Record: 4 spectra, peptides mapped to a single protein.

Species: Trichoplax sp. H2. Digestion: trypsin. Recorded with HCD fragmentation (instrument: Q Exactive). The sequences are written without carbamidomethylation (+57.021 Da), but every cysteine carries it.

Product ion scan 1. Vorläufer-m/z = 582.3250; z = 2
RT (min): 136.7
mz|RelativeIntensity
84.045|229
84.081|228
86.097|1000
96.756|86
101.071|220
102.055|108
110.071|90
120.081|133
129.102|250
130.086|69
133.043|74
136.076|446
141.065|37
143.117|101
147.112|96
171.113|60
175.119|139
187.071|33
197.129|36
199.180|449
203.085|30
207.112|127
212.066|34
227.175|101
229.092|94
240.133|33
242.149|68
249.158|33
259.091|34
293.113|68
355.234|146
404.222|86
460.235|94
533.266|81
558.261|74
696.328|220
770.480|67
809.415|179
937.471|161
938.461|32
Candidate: LIQLYETQR
Chance of being right: 99%
Fragment annotation:
y1: 175.119
y3: 404.222
y4: 533.266
y5: 696.328
y6: 809.415
y7: 937.471
b2: 227.175
b3: 355.234
y7-H2O++: 460.235
a2: 199.180
int(IQ): 242.149
int(YE): 293.113
E-H2O immonium: 84.045
L/I immonium: 86.097
Q immonium: 101.071
E immonium: 102.055
Y immonium: 136.076

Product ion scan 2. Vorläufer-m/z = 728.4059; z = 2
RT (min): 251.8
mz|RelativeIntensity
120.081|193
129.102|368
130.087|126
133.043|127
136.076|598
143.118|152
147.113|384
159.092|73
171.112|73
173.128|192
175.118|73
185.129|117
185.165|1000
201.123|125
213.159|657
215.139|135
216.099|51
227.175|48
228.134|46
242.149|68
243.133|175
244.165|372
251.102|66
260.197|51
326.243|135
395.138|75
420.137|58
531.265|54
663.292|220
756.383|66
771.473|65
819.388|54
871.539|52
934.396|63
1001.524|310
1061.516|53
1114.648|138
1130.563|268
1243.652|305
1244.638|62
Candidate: VILEDDGLNNLIK
Chance of being right: 99%
Fragment annotation:
y1: 147.113
y2: 260.197
y7: 771.473
y9: 1001.524
y10: 1130.563
y11: 1243.652
b2: 213.159
b3: 326.243
y1-H2O: 129.102
y1-NH3: 130.087
a2: 185.165
int(GL-CO): 143.118
int(GL): 171.112
int(LE-CO): 215.139
int(IL): 227.175
int(LN): 228.134
int(LE): 243.133

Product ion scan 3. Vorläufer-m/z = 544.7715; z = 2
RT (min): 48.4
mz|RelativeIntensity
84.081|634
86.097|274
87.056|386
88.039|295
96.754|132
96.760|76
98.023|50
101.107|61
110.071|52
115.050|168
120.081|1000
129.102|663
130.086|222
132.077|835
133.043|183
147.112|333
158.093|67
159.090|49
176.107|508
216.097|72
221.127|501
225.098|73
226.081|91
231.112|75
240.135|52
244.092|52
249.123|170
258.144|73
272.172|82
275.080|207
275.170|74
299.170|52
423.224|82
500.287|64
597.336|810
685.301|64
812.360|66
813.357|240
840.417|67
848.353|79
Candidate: FTNEPPQGAK
Chance of being right: 99%
Fragment annotation:
y1: 147.112
y3: 275.170
y6: 597.336
y6++: 299.170
y8: 840.417
b2: 249.123
y1-H2O: 129.102
y1-NH3: 130.086
y3-NH3: 258.144
b2-H2O: 231.112
a2: 221.127
K-NH3 immonium: 84.081
N immonium: 87.056
K immonium: 101.107
F immonium: 120.081

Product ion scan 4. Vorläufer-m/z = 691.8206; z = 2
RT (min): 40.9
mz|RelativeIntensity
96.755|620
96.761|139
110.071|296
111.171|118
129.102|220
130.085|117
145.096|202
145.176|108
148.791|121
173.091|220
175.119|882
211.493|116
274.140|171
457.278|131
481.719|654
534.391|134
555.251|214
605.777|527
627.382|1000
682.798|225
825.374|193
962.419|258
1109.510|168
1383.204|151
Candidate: TATFHDKEYDR
Chance of being right: 99%
Fragment annotation:
y1: 175.119
y6: 825.374
y7++: 481.719
y8: 1109.510
y8++: 555.251
y9++: 605.777
b2: 173.091
b3: 274.140
a2: 145.096
H immonium: 110.071

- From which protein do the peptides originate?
  AAA+ ATPase domain-containing protein (TRIADDRAFT_56504, B3RYB9, Trichoplax adhaerens).